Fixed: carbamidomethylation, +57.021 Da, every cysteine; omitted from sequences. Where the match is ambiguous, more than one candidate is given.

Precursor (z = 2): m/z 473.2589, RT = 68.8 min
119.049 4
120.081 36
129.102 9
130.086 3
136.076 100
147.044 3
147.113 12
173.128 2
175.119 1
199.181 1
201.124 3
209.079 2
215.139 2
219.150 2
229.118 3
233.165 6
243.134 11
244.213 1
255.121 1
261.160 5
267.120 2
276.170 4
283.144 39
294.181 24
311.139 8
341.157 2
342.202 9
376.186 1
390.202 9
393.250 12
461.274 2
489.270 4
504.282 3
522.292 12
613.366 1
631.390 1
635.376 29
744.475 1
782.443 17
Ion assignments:
- immonium F, 120.081
- y1-H2O, 129.102
- y1-NH3, 130.086
- immonium Y, 136.076
- y1, 147.113
- int. EV-CO, 201.124
- int. IE-CO, 215.139
- int. EV, 229.118
- int. FI-CO, 233.165
- int. IE, 243.134
- int. FI, 261.160
- y2-H2O, 276.170
- a2, 283.144
- y2, 294.181
- b2, 311.139
- int. IEV, 342.202
- int. EVF, 376.186
- int. FIE, 390.202
- y3, 393.250
- int. FIEV, 489.270
- y4-H2O, 504.282
- y4, 522.292
- y5, 635.376
- y6, 782.443
Proposed sequence: YFIEVFK
Confidence in the match: 99%
Chemical formula: C49H68N8O11; Precursor error: +2.6 ppm; Explained intensity: 93%; Backbone bonds with an ion: 6 of 6; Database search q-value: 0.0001; From protein: tyrosine--tRNA ligase (EHI_009240, C4LZ12); Position in protein: 106-112; Taxon: Entamoeba histolytica

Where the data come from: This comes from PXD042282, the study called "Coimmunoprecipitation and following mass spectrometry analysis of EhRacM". Sampled organism(s): Entamoeba histolytica HM-1:IMSS. Sample details: strain: HM-1:IMSS; material: trophozoites; genotype: HA-EhRacM overexpression; treatment: DSP crosslinking; medium: BIS medium; extract: anti-HA co-immunoprecipitation eluate. Digestion protease: trypsin. Spectra from Orbitrap Fusion Lumos.